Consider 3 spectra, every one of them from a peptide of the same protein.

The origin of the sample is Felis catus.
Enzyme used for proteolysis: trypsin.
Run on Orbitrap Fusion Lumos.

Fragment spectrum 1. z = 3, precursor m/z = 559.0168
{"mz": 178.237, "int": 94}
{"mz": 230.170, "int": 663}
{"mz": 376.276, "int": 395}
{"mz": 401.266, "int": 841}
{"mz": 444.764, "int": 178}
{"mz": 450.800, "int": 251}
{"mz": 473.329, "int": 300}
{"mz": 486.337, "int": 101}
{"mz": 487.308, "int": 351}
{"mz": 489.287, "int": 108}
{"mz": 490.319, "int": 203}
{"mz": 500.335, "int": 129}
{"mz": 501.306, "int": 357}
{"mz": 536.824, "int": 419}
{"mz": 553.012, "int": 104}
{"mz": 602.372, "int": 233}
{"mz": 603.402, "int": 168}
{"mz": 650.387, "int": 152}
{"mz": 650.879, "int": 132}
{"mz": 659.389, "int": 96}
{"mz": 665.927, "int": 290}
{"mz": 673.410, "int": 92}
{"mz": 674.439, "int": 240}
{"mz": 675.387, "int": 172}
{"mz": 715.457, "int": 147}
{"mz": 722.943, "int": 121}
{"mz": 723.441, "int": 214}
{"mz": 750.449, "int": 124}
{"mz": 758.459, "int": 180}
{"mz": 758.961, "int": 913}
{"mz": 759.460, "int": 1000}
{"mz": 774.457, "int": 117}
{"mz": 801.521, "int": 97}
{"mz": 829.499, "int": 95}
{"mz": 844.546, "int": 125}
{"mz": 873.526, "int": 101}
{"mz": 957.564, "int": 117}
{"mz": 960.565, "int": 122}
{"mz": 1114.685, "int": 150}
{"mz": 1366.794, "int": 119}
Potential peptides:
1. [+229.1629]-DK[+229.1629]EGLALNK[+229.1629] | secure, 99%
Interpreted peaks: 230.17 [intact tag], 376.28 [y1], 444.76 [b4++], 490.32 [y2], 501.31 [b5++], 536.82 [b6++], 553.01 [prec-H2O+++], 603.40 [y3], 650.39 [b8++], 665.93 [y8++], 674.44 [y4], 844.55 [y6]

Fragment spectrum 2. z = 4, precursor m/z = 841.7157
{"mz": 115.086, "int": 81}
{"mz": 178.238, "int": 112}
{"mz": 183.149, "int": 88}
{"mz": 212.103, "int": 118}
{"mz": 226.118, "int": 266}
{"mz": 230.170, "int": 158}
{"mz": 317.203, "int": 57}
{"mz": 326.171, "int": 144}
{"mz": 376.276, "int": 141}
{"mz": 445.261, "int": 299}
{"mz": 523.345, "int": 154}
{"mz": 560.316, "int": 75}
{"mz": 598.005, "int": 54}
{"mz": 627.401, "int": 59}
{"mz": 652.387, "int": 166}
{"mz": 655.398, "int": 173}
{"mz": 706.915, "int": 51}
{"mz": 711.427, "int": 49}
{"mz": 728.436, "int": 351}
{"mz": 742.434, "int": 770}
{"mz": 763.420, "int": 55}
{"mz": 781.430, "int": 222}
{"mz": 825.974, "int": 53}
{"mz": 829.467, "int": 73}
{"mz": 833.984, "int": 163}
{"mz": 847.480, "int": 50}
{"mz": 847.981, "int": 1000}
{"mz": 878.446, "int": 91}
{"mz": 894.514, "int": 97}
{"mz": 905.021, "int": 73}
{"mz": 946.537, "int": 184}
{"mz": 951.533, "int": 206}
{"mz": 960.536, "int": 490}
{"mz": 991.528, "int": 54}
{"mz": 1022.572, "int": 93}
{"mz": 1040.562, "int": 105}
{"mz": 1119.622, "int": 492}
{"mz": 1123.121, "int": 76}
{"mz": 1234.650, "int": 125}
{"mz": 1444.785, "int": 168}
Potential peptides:
1. [+229.1629]-SQPIPGPRPVGPAPNPQPIDPAGLEEFK[+229.1629] | secure, 99%
Interpreted peaks: 212.10 [internal PN], 226.12 [internal QP], 230.17 [intact tag], 317.20 [b1], 326.17 [internal PID], 376.28 [y1], 445.26 [b2], 523.35 [y2], 560.32 [y8++], 627.40 [a4], 652.39 [y3], 655.40 [b4], 706.92 [b12++], 742.43 [b13++], 763.42 [y4-H2O], 781.43 [y4], 847.98 [b15++], 894.51 [y5], 951.53 [y6], 960.54 [b17++], 1022.57 [y7], 1119.62 [y8], 1123.12 [b20++], 1234.65 [y9], 1444.79 [y11]

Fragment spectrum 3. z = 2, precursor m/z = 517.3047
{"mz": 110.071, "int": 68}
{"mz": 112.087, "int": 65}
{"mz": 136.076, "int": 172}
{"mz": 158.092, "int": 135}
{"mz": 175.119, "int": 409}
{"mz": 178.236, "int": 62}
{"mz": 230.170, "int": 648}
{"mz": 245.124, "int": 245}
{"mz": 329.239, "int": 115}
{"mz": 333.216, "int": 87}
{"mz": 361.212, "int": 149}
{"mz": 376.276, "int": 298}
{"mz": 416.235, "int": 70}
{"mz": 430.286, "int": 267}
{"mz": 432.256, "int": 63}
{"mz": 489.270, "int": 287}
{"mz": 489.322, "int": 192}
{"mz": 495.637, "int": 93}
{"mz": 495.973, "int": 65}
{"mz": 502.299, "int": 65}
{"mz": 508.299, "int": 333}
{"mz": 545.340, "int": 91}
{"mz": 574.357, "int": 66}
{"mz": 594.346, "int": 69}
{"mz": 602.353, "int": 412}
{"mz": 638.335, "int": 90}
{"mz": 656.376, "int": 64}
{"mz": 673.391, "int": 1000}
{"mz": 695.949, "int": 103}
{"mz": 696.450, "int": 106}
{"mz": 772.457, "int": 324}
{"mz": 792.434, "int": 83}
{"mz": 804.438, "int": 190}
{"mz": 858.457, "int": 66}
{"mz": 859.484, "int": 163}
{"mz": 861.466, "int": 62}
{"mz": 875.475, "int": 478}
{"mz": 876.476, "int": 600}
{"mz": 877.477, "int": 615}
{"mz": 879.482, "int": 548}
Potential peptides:
1. [+229.1629]-MQLAVSR | secure, 99%
Interpreted peaks: 112.09 [imm(R-NH3)], 158.09 [y1-NH3], 175.12 [y1], 230.17 [intact tag], 245.12 [y2-NH3], 333.22 [a1], 361.21 [b1], 432.26 [y4], 489.27 [b2], 508.30 [prec-H2O++], 545.34 [y5], 574.36 [a3], 602.35 [b3], 673.39 [b4], 772.46 [b5], 859.48 [b6]

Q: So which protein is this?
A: Plasmalemma vesicle associated protein (PLVAP, A0ABI8A7S7).

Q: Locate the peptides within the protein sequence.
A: DKEGLALNK (181-189), MQLAVSR (376-382), SQPIPGPRPVGPAPNPQPIDPAGLEEFK (393-420).

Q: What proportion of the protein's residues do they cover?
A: covered=44; length=481 residues; coverage=9%